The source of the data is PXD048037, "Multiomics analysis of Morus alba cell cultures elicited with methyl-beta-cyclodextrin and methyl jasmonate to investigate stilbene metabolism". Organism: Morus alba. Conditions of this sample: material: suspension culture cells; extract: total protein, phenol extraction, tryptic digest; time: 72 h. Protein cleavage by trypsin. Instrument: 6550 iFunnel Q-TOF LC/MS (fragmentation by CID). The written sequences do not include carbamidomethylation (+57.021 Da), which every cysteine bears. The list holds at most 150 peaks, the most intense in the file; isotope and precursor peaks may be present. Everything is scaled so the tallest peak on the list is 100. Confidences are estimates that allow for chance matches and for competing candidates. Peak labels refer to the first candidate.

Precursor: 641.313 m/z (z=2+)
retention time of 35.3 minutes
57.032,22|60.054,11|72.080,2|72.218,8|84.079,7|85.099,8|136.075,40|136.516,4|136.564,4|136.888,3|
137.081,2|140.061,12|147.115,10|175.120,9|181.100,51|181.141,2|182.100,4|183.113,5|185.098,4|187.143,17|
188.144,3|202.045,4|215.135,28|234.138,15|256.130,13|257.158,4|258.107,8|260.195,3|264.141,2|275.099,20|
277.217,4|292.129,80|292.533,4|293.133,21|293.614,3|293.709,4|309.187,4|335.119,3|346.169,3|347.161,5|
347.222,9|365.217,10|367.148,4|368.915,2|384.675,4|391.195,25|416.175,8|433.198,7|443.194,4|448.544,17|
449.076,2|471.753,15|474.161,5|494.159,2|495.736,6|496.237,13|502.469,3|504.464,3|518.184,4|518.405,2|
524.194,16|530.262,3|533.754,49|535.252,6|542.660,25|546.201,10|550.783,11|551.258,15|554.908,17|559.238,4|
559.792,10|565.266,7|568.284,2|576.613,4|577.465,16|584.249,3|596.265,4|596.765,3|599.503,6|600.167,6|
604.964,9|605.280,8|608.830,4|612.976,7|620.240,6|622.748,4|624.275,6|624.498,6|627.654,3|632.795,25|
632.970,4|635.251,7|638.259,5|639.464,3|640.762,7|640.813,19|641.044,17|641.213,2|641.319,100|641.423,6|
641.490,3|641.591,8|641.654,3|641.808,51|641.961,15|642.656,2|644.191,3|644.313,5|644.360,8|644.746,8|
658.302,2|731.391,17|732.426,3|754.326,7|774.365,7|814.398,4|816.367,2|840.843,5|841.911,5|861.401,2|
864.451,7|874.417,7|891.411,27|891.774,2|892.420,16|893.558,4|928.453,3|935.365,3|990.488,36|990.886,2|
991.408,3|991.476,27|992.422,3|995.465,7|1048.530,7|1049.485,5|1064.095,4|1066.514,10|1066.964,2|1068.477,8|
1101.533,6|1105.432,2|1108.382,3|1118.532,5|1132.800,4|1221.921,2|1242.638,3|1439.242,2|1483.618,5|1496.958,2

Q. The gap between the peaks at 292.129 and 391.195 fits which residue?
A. Gap: 99.066 | Match: valine (V) | Residue mass: 99.068

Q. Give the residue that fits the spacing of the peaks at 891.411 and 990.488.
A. The gap equals 99.077 and corresponds to valine (V), which has a residue mass of 99.068.

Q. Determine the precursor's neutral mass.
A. First m/z − 1.00728, then × 2: 1280.611 Da.

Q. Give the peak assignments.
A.
- y1, 147.115
- y3, 347.222
- y6, 644.360
- y7, 731.391
- y8, 891.411
- y9, 990.488
- y10, 1118.532
- b2, 292.129
- b3, 391.195
- b5, 638.259
- y10-17, 1101.533
- y10-17^2+, 551.258
- b2-17, 275.099
- b5-18, 620.240
- precursor-17^2+, 632.795
- int. CSPE, 474.161
- imm V, 72.080
- imm Y, 136.075
- b2 M+1, 293.133
- y8 M+1, 892.420

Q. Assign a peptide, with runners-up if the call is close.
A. YQVCSPEALSK
Estimated confidence: 99%

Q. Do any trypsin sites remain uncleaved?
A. Count: 0.